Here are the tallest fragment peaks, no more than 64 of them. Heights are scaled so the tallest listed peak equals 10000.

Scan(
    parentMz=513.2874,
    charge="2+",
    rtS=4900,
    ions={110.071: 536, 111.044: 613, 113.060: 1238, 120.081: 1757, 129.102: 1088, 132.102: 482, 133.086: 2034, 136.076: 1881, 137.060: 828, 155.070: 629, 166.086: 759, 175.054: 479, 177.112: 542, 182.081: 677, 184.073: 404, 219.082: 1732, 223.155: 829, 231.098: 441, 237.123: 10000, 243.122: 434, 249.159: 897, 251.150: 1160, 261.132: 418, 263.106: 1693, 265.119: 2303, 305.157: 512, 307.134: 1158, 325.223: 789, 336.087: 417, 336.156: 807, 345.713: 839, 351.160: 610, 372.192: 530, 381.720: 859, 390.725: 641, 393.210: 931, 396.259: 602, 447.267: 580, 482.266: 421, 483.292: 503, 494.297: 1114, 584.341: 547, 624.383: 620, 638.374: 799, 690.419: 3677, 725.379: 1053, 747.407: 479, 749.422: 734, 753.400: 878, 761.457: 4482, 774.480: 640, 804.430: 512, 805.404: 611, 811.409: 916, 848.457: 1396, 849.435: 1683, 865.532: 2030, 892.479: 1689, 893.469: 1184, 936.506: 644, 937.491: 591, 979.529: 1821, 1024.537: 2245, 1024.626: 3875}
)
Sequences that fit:
#1 TYAPVKSFL: 99%
Formula: C50H76N10O13
Calculated mass: 1024.5593 Da
Intensity explained: 37%
From protein: CMP-N-acetylneuraminate-beta-galactosamide-alpha-2,3-sialyltransferase 2 (ST3GAL2, Q16842)
Position in protein: 239-247
Neutral mass: 1024.560 Da
Assignments:
237.123,a2
761.457,y7
690.419,y6
265.119,b2
136.076,imm. Y
120.081,imm. F
494.297,y4
345.713,y6++
336.156,b3
325.223,internal PVK
396.259,internal APVK
132.102,y1
747.407,b7

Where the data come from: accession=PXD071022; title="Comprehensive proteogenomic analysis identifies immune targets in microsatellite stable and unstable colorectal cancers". Taxonomy: Homo sapiens. Sample details: material: primary tumor tissue (colon); clinical group: mucinous adenocarcinoma; extract: HLA class I peptides (W6/32 immunoprecipitation). Protease treatment was omitted before the peptides were measured. Source instrument: Orbitrap Ascend.